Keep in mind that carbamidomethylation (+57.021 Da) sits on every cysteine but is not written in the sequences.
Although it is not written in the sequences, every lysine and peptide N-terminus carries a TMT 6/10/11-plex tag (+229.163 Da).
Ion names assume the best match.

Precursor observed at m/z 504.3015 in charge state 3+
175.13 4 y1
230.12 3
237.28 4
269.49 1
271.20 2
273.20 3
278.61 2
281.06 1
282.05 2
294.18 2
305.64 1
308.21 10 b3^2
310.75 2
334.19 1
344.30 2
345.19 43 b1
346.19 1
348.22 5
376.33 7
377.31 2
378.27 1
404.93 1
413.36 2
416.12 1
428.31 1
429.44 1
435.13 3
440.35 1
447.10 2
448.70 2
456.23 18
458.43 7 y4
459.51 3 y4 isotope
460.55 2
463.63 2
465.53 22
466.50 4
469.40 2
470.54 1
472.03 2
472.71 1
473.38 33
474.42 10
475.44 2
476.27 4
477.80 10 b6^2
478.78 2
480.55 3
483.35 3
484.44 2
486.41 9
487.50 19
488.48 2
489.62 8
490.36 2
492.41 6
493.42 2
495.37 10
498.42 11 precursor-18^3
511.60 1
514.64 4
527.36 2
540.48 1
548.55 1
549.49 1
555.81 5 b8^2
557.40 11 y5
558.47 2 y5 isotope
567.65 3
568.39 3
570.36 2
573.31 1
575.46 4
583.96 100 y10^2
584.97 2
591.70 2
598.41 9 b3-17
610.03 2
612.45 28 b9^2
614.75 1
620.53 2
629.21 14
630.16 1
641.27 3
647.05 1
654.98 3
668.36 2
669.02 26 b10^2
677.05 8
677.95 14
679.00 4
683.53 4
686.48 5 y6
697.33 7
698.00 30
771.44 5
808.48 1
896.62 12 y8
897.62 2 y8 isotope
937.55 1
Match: DNRPLEVGLLR
Estimated confidence: almost certain
Mods: only the fixed ones
Calculated monoisotopic mass: 1509.8830 Da
Bond coverage: 8 of 10
Protein: SH2 domain-containing protein 3C (SH2D3C, Q8N5H7)
Neutral mass: 1509.883 Da
Order not fixed by the main ion series: N2-R3, P4-L5

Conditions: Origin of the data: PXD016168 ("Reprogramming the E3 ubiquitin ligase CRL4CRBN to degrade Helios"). Origin (species): Homo sapiens. Sample details: run type: fraction series; strain: Jurkat; material: cells; health: T-cell acute lymphoblastic leukemia cell line; time: 4 hours; tmt channels: vehicle (DMSO) x3, ALV1 1 µM, ALV2 1 µM; fraction: 22. Proteolysis: trypsin. Instrument: Orbitrap Fusion Lumos (fragmentation by CID). The fragment scans are low resolution (about ±0.5 m/z).